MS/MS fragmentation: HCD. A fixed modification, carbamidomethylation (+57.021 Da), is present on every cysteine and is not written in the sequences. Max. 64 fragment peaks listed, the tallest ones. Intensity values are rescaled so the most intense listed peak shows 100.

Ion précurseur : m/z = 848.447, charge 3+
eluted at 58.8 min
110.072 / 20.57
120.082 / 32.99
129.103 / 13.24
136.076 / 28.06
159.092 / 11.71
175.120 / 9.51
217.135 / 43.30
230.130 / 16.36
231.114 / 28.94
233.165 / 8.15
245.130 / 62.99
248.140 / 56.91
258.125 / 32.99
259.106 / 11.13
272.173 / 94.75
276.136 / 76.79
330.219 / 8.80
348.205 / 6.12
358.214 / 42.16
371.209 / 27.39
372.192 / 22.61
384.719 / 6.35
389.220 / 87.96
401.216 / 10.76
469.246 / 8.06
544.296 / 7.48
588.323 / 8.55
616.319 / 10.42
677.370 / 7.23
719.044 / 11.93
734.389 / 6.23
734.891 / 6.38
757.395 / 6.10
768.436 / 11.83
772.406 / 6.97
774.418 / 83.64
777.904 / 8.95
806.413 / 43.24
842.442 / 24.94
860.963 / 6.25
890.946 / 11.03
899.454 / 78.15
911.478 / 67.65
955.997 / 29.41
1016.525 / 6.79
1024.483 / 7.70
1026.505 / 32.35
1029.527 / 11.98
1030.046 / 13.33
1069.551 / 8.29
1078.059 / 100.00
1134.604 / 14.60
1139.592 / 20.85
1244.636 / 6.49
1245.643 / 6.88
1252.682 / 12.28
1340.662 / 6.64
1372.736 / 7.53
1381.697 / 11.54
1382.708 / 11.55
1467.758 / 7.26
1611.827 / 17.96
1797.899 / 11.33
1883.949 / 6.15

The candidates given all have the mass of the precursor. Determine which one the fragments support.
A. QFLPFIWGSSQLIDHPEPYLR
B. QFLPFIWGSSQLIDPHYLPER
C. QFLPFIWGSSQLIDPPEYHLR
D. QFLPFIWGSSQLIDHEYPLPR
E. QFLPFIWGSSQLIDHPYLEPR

Result: E, QFLPFIWGSSQLIDHPYLEPR. Match counts for b and y ions: 20 for A, 20 for B, 19 for C, 20 for D and 22 for E.

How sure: 0.99
Assigned peaks:
- Imm-H, 110.072
- Imm-F, 120.082
- Imm-Y, 136.076
- Imm-W, 159.092
- y1, 175.120
- PF-CO internal, 217.135
- PF internal, 245.130
- a2, 248.140
- b2-H2O, 258.125
- b2-NH3, 259.106
- y2, 272.173
- b2, 276.136
- FLP internal, 358.214
- b3-H2O, 371.209
- b3-NH3, 372.192
- b3, 389.220
- y3, 401.216
- b4-NH3, 469.246
- PFIW internal, 544.296
- b5-NH3, 616.319
- y5, 677.370
- y18+++, 719.044
- y12++, 734.389
- y12++ isotope, 734.891
- y6-NH3, 757.395
- y6, 774.418
- y13++, 777.904
- y14++, 806.413
- parent-H2O+++, 842.442
- y15-NH3++, 890.946
- y15++, 899.454
- y7, 911.478
- y16++, 955.997
- y8, 1026.505
- y17++, 1029.527
- y18-NH3++, 1069.551
- y18++, 1078.059
- y19++, 1134.604
- y9, 1139.592
- y10, 1252.682
- y12, 1467.758
- y14, 1611.827
- y15, 1797.899